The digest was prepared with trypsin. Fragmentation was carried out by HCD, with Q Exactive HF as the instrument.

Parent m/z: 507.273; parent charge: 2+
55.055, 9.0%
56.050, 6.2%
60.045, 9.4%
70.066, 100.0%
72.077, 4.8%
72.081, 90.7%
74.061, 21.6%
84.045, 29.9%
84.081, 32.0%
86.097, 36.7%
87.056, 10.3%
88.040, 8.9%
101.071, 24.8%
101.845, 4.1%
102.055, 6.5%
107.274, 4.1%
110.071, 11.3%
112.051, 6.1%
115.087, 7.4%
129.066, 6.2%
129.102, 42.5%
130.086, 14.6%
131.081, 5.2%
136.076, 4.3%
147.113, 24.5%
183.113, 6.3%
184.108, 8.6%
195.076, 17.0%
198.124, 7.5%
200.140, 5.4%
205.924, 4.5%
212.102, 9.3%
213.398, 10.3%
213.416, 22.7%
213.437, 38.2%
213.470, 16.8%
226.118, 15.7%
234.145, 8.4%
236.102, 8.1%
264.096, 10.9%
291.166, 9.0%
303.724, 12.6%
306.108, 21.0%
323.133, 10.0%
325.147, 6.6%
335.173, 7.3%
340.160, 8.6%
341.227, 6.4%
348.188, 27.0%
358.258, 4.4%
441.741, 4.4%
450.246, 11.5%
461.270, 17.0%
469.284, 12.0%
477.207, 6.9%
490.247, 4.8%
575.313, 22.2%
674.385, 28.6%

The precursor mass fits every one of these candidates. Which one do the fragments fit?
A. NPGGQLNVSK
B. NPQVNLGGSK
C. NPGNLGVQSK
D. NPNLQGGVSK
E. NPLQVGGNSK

B (NPQVNLGGSK).

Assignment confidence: 99%
Ions assigned: Imm-P 70.066, Imm-V 72.081, y(1)-H2O 129.102, Imm-L/I 86.097, Imm-K-NH3 84.081, Imm-Q-NH3 84.045, y(7) 674.385, y(4) 348.188, Imm-Q 101.071, y(1) 147.113, y(6) 575.313, y(5) 461.270, b(2)-NH3 195.076, internal-PQ 226.118, y(1)-NH3 130.086, y(9)^2 450.246, a(1) 87.056, b(3)-NH3 323.133, Imm-S 60.045, b(2) 212.102, y(3) 291.166, a(2) 184.108, b(3) 340.160, y(2) 234.145, internal-PQ-CO 198.124, y(9)-NH3^2 441.741